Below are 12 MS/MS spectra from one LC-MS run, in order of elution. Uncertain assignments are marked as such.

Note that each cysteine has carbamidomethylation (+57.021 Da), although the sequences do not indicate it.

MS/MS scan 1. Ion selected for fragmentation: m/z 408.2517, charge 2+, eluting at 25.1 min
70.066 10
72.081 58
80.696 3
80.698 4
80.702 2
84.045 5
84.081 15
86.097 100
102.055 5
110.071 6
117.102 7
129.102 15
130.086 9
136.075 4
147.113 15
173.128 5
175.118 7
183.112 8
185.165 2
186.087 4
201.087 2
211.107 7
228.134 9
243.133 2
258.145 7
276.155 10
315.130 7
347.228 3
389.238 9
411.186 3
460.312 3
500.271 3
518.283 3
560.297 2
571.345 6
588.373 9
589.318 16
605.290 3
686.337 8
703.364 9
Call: NLQISIK (confidence 70%); or VQQLTVK (confidence 10%); or other (confidence 20%)
Another sequence also explains some of the peaks.
Assigned peaks (best match):
70.066 10 unknown
72.081 58 unknown
80.696 3 unknown
80.698 4 unknown
80.702 2 unknown
84.045 5 immonium Q-NH3
84.081 15 immonium K-NH3
86.097 100 immonium L/I
102.055 5 unknown
110.071 6 unknown
117.102 7 unknown
129.102 15 y1-H2O
130.086 9 y1-NH3
136.075 4 unknown
147.113 15 y1
173.128 5 unknown
175.118 7 unknown
183.112 8 unknown
185.165 2 unknown
186.087 4 unknown
201.087 2 unknown
211.107 7 b2-NH3
228.134 9 b2
243.133 2 unknown
258.145 7 unknown
276.155 10 unknown
315.130 7 unknown
347.228 3 y3
389.238 9 unknown
411.186 3 unknown
460.312 3 y4
500.271 3 unknown
518.283 3 unknown
560.297 2 unknown
571.345 6 y5-NH3
588.373 9 y5
589.318 16 unknown
605.290 3 unknown
686.337 8 unknown
703.364 9 unknown
Likely co-fragmented peptide: LNAEIEK, 2+, precursor 408.73. Ions: y2 = 276.155; y3 = 389.238; y4 = 518.283; y5 = 589.318; y6 = 703.364

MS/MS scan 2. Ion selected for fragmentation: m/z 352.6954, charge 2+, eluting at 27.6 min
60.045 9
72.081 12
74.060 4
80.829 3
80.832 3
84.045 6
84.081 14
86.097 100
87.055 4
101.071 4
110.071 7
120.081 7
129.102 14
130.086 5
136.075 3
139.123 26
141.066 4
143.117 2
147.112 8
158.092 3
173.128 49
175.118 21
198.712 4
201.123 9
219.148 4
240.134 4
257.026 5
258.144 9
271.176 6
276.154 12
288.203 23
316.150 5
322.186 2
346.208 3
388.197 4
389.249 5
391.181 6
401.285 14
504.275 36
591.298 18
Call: no reliable match

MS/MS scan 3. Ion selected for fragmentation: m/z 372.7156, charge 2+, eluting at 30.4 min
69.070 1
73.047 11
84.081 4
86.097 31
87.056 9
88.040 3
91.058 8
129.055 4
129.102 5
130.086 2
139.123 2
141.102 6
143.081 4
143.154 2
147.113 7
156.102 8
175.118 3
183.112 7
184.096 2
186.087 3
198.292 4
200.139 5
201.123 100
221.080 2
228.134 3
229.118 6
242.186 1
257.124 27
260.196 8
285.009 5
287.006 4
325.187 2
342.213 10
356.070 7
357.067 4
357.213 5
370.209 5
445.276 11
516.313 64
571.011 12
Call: DIAANIK (confidence 50%); or other (confidence 50%)
Assigned peaks:
69.070 1 unknown
73.047 11 unknown
84.081 4 immonium K-NH3
86.097 31 immonium L/I
87.056 9 immonium N
88.040 3 a1
91.058 8 unknown
129.055 4 unknown
129.102 5 y1-H2O
130.086 2 y1-NH3
139.123 2 unknown
141.102 6 unknown
143.081 4 int AA
143.154 2 unknown
147.113 7 y1
156.102 8 unknown
175.118 3 unknown
183.112 7 unknown
184.096 2 unknown
186.087 3 int AN
198.292 4 unknown
200.139 5 int NI-CO
201.123 100 a2
221.080 2 unknown
228.134 3 int NI
229.118 6 b2
242.186 1 y2-H2O
257.124 27 int AAN
260.196 8 y2
285.009 5 unknown
287.006 4 unknown
325.187 2 unknown
342.213 10 unknown
356.070 7 unknown
357.067 4 unknown
357.213 5 y3-NH3
370.209 5 int IAAN
445.276 11 y4
516.313 64 y5
571.011 12 unknown

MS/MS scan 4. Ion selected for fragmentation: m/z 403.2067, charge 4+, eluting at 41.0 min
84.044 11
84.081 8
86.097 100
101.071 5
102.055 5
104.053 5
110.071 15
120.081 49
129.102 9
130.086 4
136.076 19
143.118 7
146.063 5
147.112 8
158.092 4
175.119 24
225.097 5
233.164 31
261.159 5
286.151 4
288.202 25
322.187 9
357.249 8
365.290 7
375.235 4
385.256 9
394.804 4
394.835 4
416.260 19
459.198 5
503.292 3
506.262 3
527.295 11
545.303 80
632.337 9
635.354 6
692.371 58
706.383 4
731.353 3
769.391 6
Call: NFTIEHVHIDAASR (confidence 45%); or other (confidence 55%)
Assigned peaks:
84.044 11 immonium E-H2O
84.081 8 unknown
86.097 100 immonium L/I
101.071 5 unknown
102.055 5 immonium E
104.053 5 unknown
110.071 15 immonium H
120.081 49 immonium F
129.102 9 unknown
130.086 4 unknown
136.076 19 unknown
143.118 7 unknown
146.063 5 unknown
147.112 8 unknown
158.092 4 y1-NH3
175.119 24 y1
225.097 5 unknown
233.164 31 unknown
261.159 5 unknown
286.151 4 unknown
288.202 25 unknown
322.187 9 unknown
357.249 8 unknown
365.290 7 unknown
375.235 4 unknown
385.256 9 unknown
394.804 4 unknown
394.835 4 unknown
416.260 19 unknown
459.198 5 unknown
503.292 3 unknown
506.262 3 unknown
527.295 11 unknown
545.303 80 unknown
632.337 9 y6
635.354 6 unknown
692.371 58 unknown
706.383 4 unknown
731.353 3 unknown
769.391 6 y7

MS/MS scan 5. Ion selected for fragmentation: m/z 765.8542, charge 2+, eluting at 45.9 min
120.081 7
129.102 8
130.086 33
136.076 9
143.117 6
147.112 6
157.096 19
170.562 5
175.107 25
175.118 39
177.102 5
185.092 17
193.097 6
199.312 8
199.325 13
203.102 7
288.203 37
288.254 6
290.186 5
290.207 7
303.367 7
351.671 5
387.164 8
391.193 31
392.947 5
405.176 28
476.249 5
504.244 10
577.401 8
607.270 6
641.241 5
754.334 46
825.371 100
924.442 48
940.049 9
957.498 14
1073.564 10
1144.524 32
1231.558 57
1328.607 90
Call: unassigned

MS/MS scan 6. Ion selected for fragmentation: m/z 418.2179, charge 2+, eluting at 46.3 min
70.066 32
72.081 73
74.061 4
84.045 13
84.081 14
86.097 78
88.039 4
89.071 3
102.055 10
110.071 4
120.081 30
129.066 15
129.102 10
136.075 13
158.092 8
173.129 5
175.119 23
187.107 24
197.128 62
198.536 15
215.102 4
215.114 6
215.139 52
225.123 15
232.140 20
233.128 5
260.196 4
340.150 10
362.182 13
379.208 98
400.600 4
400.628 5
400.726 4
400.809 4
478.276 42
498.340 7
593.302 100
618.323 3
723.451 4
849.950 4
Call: EIDVFGR (confidence 95%)
Share of listed intensity explained: 74%
Cleavages seen: 5 of 6
Assigned peaks:
70.066 32 unknown
72.081 73 immonium V
74.061 4 unknown
84.045 13 immonium E-H2O
84.081 14 unknown
86.097 78 immonium L/I
88.039 4 immonium D
89.071 3 unknown
102.055 10 a1
110.071 4 unknown
120.081 30 immonium F
129.066 15 unknown
129.102 10 unknown
136.075 13 unknown
158.092 8 y1-NH3
173.129 5 unknown
175.119 23 y1
187.107 24 int DV-CO
197.128 62 unknown
198.536 15 unknown
215.102 4 int DV
215.114 6 y2-NH3
215.139 52 a2
225.123 15 b2-H2O
232.140 20 y2
233.128 5 unknown
260.196 4 unknown
340.150 10 b3-H2O
362.182 13 y3-NH3
379.208 98 y3
400.600 4 unknown
400.628 5 unknown
400.726 4 unknown
400.809 4 unknown
478.276 42 y4
498.340 7 unknown
593.302 100 y5
618.323 3 unknown
723.451 4 unknown
849.950 4 unknown

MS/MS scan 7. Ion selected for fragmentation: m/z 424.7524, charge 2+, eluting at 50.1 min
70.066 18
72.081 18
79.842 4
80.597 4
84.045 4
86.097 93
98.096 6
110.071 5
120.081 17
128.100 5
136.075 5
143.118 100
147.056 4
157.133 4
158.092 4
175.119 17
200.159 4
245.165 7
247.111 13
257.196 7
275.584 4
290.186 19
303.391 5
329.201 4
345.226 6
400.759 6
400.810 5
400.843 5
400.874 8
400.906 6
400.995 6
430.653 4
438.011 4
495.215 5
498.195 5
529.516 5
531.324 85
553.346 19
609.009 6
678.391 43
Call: VAFVSGIR (confidence 50%); or other (confidence 50%)
Assigned peaks:
70.066 18 unknown
72.081 18 immonium V
79.842 4 unknown
80.597 4 unknown
84.045 4 unknown
86.097 93 immonium L/I
98.096 6 unknown
110.071 5 unknown
120.081 17 immonium F
128.100 5 unknown
136.075 5 unknown
143.118 100 a2
147.056 4 unknown
157.133 4 unknown
158.092 4 y1-NH3
175.119 17 y1
200.159 4 unknown
245.165 7 unknown
247.111 13 unknown
257.196 7 unknown
275.584 4 unknown
290.186 19 a3
303.391 5 unknown
329.201 4 unknown
345.226 6 y3
400.759 6 unknown
400.810 5 unknown
400.843 5 unknown
400.874 8 unknown
400.906 6 unknown
400.995 6 unknown
430.653 4 unknown
438.011 4 unknown
495.215 5 unknown
498.195 5 unknown
529.516 5 unknown
531.324 85 y5
553.346 19 unknown
609.009 6 unknown
678.391 43 y6

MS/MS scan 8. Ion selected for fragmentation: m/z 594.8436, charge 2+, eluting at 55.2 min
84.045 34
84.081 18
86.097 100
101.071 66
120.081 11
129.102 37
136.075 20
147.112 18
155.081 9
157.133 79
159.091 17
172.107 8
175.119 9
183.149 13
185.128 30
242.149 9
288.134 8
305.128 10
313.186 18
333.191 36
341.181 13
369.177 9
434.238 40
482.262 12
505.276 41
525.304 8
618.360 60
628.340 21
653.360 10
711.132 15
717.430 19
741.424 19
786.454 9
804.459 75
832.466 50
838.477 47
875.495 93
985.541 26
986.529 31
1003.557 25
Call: unknown
Part of the spectrum fits: ALQASVLATWK, 2+, precursor 594.34. Ions: y1 = 147.112; b2 = 185.128; b3 = 313.186; y2 = 333.191; y3 = 434.238; y4 = 505.276; y5 = 618.360; y6 = 717.430; y7 = 804.459; y8 = 875.495; y9 = 1003.557

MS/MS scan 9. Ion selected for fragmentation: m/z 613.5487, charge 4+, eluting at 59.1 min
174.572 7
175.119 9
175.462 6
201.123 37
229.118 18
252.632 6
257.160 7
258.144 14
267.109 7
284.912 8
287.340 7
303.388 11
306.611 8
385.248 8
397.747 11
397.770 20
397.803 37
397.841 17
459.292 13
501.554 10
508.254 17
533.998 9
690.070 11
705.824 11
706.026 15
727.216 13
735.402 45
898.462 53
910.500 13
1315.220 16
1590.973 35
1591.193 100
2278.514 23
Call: unknown

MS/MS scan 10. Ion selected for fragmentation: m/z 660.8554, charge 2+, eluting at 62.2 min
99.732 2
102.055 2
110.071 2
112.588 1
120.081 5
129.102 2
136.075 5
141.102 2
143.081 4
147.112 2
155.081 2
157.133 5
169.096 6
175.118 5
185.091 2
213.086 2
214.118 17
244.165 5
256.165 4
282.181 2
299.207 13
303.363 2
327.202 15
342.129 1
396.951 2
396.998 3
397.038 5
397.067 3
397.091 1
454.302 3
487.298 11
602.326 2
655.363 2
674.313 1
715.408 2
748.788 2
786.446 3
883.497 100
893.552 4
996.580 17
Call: DPESPDLLPLPK (confidence 60%); or other (confidence 40%)
Assigned peaks:
99.732 2 unknown
102.055 2 immonium E
110.071 2 unknown
112.588 1 unknown
120.081 5 unknown
129.102 2 y1-H2O
136.075 5 unknown
141.102 2 unknown
143.081 4 unknown
147.112 2 y1
155.081 2 unknown
157.133 5 unknown
169.096 6 unknown
175.118 5 unknown
185.091 2 a2
213.086 2 b2
214.118 17 unknown
244.165 5 y2
256.165 4 unknown
282.181 2 unknown
299.207 13 unknown
303.363 2 unknown
327.202 15 unknown
342.129 1 b3
396.951 2 unknown
396.998 3 unknown
397.038 5 unknown
397.067 3 unknown
397.091 1 unknown
454.302 3 y4
487.298 11 unknown
602.326 2 unknown
655.363 2 unknown
674.313 1 unknown
715.408 2 unknown
748.788 2 unknown
786.446 3 unknown
883.497 100 unknown
893.552 4 unknown
996.580 17 unknown

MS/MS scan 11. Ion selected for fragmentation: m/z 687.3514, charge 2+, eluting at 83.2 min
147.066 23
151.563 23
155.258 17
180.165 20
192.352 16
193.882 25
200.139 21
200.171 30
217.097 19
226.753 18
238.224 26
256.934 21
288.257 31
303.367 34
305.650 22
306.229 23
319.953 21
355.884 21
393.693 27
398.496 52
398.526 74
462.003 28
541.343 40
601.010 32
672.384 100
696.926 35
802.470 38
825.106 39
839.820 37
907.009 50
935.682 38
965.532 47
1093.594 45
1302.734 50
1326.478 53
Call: no reliable match

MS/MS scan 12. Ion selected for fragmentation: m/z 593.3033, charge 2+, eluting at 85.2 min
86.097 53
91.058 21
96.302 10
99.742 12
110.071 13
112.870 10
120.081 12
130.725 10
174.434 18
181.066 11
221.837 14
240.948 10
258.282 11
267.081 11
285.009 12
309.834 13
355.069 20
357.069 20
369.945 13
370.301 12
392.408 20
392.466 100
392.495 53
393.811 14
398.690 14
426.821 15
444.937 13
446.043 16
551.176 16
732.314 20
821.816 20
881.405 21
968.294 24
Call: no reliable match

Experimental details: Source organism: Schistosoma mansoni. The sample: material: esophageal fragment of adult worm; time: adult, 45 days after mouse infection. Proteolytic enzyme: trypsin. The measurements were made on Q Exactive HF.